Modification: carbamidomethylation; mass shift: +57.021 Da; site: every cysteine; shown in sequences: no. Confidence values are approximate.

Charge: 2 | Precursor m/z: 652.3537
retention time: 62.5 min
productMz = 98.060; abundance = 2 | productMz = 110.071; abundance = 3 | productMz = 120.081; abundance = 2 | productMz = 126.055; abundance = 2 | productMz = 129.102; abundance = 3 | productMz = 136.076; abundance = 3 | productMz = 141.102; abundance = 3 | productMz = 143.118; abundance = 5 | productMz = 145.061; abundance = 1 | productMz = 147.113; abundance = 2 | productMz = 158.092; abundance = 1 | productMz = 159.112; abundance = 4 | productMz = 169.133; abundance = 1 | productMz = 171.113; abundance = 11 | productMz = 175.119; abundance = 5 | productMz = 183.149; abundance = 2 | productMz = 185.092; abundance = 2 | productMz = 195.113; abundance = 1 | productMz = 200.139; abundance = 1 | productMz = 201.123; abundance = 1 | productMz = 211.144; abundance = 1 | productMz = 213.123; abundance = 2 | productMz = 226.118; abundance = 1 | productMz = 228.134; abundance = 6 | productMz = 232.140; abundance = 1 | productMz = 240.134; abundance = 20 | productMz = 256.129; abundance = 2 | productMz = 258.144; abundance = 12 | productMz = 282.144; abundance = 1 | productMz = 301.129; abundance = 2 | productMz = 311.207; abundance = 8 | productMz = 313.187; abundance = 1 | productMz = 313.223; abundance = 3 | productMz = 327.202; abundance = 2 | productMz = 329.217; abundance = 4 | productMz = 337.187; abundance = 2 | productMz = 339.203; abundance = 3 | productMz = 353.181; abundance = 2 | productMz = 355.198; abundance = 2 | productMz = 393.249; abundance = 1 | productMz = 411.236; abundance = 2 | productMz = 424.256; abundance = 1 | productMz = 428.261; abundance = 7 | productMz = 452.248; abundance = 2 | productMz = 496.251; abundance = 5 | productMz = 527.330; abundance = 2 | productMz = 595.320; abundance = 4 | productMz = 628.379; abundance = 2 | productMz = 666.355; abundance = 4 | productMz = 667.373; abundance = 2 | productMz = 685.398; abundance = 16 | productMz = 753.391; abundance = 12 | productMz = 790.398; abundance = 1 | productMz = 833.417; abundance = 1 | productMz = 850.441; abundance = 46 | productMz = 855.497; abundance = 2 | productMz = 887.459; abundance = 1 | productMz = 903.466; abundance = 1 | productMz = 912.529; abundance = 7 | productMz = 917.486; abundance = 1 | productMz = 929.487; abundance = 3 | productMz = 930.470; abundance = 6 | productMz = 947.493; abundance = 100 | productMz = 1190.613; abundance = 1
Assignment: LGSVPPSAVGTYR - 0.99
Modifications: none | Matched intensity: 72% | Bond coverage: 10 of 12 | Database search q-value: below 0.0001 | Residues the ladder does not order: G10-Y12
Assigned peaks:
136.076	immonium Y
143.118	a_2
145.061	int GS
158.092	y_1-NH3
171.113	b_2
175.119	y_1
185.092	int PS
195.113	int PP
228.134	int AVG
240.134	b_3-H2O
256.129	int PSA
258.144	b_3
282.144	int PPS
339.203	b_4-H2O
353.181	int PPSA
355.198	int PSAV
452.248	int PPSAV
496.251	y_4
595.320	y_5
666.355	y_6
753.391	y_7
833.417	y_8-NH3
850.441	y_8
929.487	y_9-H2O
930.470	y_9-NH3
947.493	y_9
1190.613	y_12

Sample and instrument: The material is from Schistosoma mansoni. The sample: material: male head; time: adult, 45 days after mouse infection; sex: male. Digestion enzyme: trypsin.